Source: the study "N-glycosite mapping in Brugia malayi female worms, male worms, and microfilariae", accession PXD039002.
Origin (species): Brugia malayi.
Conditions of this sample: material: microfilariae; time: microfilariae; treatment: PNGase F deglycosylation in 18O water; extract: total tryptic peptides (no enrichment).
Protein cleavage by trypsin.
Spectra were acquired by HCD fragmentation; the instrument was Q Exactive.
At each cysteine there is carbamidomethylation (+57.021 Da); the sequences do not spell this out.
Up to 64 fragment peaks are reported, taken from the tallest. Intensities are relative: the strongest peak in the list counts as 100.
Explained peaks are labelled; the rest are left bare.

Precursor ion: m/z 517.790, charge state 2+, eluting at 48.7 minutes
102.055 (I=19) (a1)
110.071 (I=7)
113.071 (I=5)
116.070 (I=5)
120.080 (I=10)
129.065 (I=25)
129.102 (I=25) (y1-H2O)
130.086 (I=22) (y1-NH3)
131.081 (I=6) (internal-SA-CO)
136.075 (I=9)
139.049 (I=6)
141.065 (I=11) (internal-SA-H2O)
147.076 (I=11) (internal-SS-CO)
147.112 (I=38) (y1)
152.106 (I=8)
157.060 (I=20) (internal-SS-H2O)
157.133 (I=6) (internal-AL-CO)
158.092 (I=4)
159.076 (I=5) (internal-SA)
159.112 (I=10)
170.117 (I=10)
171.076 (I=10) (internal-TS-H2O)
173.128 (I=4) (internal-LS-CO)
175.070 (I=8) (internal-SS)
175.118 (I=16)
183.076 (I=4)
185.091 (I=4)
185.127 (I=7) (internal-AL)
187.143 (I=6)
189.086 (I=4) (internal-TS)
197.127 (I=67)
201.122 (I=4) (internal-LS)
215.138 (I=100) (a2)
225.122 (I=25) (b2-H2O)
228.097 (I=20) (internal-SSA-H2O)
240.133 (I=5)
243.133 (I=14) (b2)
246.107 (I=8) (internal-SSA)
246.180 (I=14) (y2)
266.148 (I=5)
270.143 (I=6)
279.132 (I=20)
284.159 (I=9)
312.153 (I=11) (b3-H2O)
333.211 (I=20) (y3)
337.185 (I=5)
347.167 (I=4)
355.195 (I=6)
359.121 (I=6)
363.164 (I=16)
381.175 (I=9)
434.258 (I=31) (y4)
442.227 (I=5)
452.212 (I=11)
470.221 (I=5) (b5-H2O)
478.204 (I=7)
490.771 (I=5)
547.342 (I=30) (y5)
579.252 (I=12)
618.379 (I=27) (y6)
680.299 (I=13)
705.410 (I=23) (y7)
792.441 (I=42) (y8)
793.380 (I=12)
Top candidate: ELSSALTSVK
Match confidence: 99%
Elemental formula: C44H79N11O17 | Monoisotopic mass: 1033.5655 Da | Bond coverage: 8 of 9 | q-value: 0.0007 | Organism: Brugia malayi | Residues whose order the peaks leave open: E1-L2